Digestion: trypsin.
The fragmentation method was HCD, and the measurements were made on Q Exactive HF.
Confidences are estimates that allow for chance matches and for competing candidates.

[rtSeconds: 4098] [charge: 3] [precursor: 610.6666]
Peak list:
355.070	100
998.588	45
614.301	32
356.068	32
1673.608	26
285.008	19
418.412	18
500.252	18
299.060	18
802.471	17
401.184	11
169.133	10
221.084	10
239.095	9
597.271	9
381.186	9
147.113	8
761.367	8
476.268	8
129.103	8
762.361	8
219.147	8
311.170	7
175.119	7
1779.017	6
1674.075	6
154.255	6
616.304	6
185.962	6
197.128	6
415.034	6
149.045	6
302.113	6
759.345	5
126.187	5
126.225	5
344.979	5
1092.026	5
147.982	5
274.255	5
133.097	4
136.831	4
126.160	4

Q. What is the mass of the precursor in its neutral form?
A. It is 1828.978 Da, since (m/z − 1.00728) × 3 gives that value.

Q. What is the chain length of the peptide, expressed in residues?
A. Number of residues: 17.

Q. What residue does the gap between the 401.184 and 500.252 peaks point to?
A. The peaks are 99.068 apart, matching valine (V) with residue mass 99.068.

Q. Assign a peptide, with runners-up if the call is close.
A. PGM[Oxidation]VVNFAPVNLVTEVK
Assignment confidence: 0.90
Alternative assignments: P[Oxidation]GMVVNFAPVNLVTEVK (confidence 0.10)
These differ only in where the modification sits.

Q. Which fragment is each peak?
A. y1-H2O = 129.103, y1 = 147.113, b3 = 302.113, internal PVN = 311.170, b4 = 401.184, y4 = 476.268, b5 = 500.252, b6-NH3 = 597.271, b6 = 614.301, b7 = 761.367, y7 = 802.471, y9 = 998.588

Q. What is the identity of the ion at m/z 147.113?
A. m/z: 147.113 | Ion: y1 | Description: the last residue (K), charge 1+